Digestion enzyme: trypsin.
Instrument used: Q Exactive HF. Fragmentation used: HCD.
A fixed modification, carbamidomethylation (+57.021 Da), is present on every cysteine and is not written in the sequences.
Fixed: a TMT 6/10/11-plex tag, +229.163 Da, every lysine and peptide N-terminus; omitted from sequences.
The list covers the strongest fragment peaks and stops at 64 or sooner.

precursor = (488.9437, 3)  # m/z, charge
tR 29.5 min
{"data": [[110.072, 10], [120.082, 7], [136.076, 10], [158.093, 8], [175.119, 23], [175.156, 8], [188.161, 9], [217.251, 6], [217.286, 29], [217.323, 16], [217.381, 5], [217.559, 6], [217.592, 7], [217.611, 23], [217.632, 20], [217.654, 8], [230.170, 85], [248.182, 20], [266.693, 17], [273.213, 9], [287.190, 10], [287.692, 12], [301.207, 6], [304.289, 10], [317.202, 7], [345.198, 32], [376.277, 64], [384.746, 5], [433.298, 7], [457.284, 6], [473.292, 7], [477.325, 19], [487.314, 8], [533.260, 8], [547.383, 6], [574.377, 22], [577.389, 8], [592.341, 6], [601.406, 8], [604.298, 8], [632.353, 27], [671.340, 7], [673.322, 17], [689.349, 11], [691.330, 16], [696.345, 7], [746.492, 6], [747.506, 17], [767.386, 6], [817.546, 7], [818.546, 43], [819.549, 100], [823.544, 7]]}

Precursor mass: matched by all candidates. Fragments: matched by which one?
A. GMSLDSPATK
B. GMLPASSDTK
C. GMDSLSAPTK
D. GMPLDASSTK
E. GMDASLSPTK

Selected: E, GMDASLSPTK.

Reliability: 99%
Assigned peaks:
  230.170 whole tag
  376.277 y1
  574.377 y3
  477.325 y2
  673.322 b5-H2O
  691.330 b5
  287.692 y3++
  287.190 b1
  533.260 b3
  604.298 b4